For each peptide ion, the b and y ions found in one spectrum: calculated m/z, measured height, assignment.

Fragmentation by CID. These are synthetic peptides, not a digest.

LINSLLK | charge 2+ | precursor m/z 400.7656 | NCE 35
147.113 2 y1
227.175 23 b2
260.197 2 y2
341.218 2 b3
344.224 1 y6^2
373.281 1 y3
428.250 1 b4
460.313 4 y4
541.334 1 b5
574.356 100 y5
654.419 2 b6
687.440 7 y6

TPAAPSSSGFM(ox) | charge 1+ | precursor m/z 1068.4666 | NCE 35
313.122 1 y2
341.182 2 b4
370.143 1 y3
438.235 1 b5
457.175 3 y4
525.267 4 b6
544.207 3 y5
612.299 2 b7
631.239 1 y6
699.331 4 b8
728.292 100 y7
756.352 3 b9
799.329 33 y8
870.366 8 y9
903.421 23 b10
967.419 4 y10

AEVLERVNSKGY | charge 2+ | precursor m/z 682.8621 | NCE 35
201.087 15 b2
239.103 6 y2
300.155 35 b3
334.174 1 y6^2
367.198 18 y3
399.229 1 b7^2
412.225 6 y7^2
413.239 9 b4
454.230 30 y4
456.251 2 b8^2
476.746 4 y8^2
533.288 26 y9^2
542.282 6 b5
563.814 16 b10^2
568.273 25 y5
582.822 77 y10^2
592.325 100 b11^2
647.344 56 y11^2
667.341 13 y6
698.383 31 b6
797.452 54 b7
823.442 32 y7
911.495 86 b8
952.485 29 y8
998.527 67 b9
1065.569 31 y9
1126.621 22 b10
1164.637 12 y10
1183.643 3 b11